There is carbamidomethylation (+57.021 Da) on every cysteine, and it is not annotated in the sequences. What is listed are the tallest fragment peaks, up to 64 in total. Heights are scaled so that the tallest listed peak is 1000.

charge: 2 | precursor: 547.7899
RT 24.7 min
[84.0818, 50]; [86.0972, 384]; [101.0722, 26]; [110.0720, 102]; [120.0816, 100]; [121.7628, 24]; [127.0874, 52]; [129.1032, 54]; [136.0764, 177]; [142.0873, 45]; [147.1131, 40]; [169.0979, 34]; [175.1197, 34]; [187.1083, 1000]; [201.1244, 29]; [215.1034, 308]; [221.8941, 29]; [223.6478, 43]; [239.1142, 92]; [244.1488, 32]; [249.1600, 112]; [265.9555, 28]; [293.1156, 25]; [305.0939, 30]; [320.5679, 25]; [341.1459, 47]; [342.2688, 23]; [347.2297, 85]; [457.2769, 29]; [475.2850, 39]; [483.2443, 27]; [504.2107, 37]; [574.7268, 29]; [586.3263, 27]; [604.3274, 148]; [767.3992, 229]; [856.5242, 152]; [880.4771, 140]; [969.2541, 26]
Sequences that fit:
  DVLYEQTVK [high]
Modified residues: none
Formula: C49H79N11O17
Calculated mass: 1093.5655 Da
Precursor mass error: -0.3 ppm
Matched intensity: 71%
Bond coverage: 6 of 8
Source protein: Peroxisomal membrane protein PMP47B (SMACR_07794, A0A8S8ZKY8)
Location: 301-309
Taxon: Sordaria macrospora
Observed mass: 1093.565 Da
Order not fixed by the main ion series: D1-V2, T7-V8
Assignments:
[84.0818, 50] <K-NH3 immonium>; [86.0972, 384] <L/I immonium>; [101.0722, 26] <Q immonium>; [110.0720, 102] <none>; [120.0816, 100] <none>; [121.7628, 24] <none>; [127.0874, 52] <none>; [129.1032, 54] <y1-H2O>; [136.0764, 177] <Y immonium>; [142.0873, 45] <none>; [147.1131, 40] <y1>; [169.0979, 34] <none>; [175.1197, 34] <none>; [187.1083, 1000] <a2>; [201.1244, 29] <TV internal>; [215.1034, 308] <b2>; [221.8941, 29] <none>; [223.6478, 43] <none>; [239.1142, 92] <none>; [244.1488, 32] <none>; [249.1600, 112] <none>; [265.9555, 28] <none>; [293.1156, 25] <YE internal>; [305.0939, 30] <none>; [320.5679, 25] <none>; [341.1459, 47] <none>; [342.2688, 23] <none>; [347.2297, 85] <y3>; [457.2769, 29] <y4-H2O>; [475.2850, 39] <y4>; [483.2443, 27] <none>; [504.2107, 37] <none>; [574.7268, 29] <none>; [586.3263, 27] <y5-H2O>; [604.3274, 148] <y5>; [767.3992, 229] <y6>; [856.5242, 152] <none>; [880.4771, 140] <y7>; [969.2541, 26] <none>

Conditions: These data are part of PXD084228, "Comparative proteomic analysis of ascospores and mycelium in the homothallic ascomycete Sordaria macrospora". The sample was obtained from Sordaria macrospora. Sample details: genotype: wild type; medium: SWG medium. The peptides result from digestion with trypsin. Mass spectrometer Q Exactive HF, fragmentation HCD.